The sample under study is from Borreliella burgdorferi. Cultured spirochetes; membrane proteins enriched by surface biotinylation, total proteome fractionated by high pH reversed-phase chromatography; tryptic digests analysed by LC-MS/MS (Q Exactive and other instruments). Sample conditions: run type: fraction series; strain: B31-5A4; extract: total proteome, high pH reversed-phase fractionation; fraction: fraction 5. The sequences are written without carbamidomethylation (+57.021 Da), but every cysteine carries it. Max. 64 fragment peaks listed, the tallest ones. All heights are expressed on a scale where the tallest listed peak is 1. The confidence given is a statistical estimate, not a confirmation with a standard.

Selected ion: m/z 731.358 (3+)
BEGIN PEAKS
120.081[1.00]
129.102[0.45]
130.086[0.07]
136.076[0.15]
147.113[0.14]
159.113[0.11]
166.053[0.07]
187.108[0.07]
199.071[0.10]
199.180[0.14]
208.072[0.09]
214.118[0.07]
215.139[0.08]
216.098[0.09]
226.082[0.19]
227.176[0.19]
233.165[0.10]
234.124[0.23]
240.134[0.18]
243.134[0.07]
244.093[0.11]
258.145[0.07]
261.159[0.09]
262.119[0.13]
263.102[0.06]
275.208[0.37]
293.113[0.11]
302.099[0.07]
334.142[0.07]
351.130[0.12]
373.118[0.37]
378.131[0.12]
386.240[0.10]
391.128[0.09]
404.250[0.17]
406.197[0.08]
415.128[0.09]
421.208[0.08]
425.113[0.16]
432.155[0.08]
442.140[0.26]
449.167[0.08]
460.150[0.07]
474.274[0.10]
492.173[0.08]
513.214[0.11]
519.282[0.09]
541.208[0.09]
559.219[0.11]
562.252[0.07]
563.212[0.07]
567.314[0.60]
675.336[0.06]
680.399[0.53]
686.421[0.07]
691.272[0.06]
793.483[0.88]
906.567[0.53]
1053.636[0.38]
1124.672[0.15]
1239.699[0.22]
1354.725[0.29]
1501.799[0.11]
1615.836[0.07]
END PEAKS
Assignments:
  147.113 y1+ +K
  275.208 y2+ +K
  404.250 y3+ +E
  567.314 y4+ +Y
  680.399 y5+ +I
  793.483 y6+ +L
  906.567 y7+ +I
  1053.636 y8+ +F
  1124.672 y9+ +A
  1239.699 y10+ +D
  1354.725 y11+ +D
  1501.799 y12+ +F
  1615.836 y13+ +N
  244.093 b2+ +EN
  391.128 b3+ +M[+15.9949]
  691.272 b6+ +SVN
  129.102 y1-H2O+
  130.086 y1-NH3+
  386.240 y3-H2O+
  226.082 b2-H2O+
  373.118 b3-H2O+
  460.150 b4-H2O+
  559.219 b5-H2O+
  216.098 a2+
  159.113 SV-CO internal
  187.108 SV internal
  199.180 IL-CO internal
  214.118 VN internal
  227.176 IL internal
  233.165 FI-CO internal
  234.124 NF-CO internal
  240.134 EK-H2O internal
  258.145 EK internal
  261.159 FI internal
  262.119 NF internal
  263.102 FD internal
  293.113 YE internal
  302.099 DDA internal
  334.142 M[+15.9949]SV internal
  378.131 FDD internal
  406.197 IYE internal
  421.208 YEK internal
  449.167 FDDA internal
  492.173 NFDD internal
  519.282 LIYE internal
  120.081 F immonium
  136.076 Y immonium
Possible peptides:
#1 ENM[+15.9949]SVNFDDAFILIYEKK [almost certain, 99%]
Elemental formula: C99H150N22O32S
Intensity explained: 85%
Observed mass: 2191.052 Da
Order taken from the database: E1-N2, S4-V5